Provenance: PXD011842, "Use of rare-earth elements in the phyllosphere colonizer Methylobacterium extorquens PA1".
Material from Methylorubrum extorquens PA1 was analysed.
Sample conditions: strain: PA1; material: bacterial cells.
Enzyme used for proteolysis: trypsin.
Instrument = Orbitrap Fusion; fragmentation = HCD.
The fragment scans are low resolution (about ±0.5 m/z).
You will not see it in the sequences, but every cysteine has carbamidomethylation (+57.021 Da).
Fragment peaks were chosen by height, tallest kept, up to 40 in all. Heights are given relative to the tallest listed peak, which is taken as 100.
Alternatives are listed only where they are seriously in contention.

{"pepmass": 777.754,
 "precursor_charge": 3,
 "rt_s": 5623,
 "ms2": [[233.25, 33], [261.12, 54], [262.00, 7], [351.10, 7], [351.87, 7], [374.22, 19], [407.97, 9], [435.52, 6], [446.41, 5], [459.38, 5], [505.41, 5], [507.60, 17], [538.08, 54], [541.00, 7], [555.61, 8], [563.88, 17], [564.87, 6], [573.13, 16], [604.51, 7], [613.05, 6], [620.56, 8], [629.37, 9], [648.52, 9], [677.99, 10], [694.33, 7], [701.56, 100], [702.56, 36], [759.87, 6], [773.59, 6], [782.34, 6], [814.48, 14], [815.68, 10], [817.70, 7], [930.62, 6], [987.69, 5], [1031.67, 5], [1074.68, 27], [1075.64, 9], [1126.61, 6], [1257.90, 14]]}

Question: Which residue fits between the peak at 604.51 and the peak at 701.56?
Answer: The difference is 97.05, which corresponds to proline (P), residue mass 97.05.

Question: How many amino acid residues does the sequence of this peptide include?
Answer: 21 residues.

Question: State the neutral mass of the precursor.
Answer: 2330.240 Da, from (m/z − 1.00728) × 3.

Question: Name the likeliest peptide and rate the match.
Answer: {"GSVCYLHLTLLPYIPSAGELK": "99%"}

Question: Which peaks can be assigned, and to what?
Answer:
  701.56 y7
  538.08 y10²⁺
  702.56 y7 isotope
  1074.68 y10
  563.88 b10-H2O²⁺
  507.60 b9-H2O²⁺
  573.13 b10²⁺
  1257.90 b11
  814.48 y8
  677.99 b12²⁺
  1075.64 y10 isotope
  629.37 b11²⁺
  407.97 y8²⁺
  620.56 b11-H2O²⁺
  604.51 y6
  930.62 b8
  446.41 y4
  1031.67 b9

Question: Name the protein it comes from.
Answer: CTP synthase (pyrG, B7KUU9), residues 166 to 186.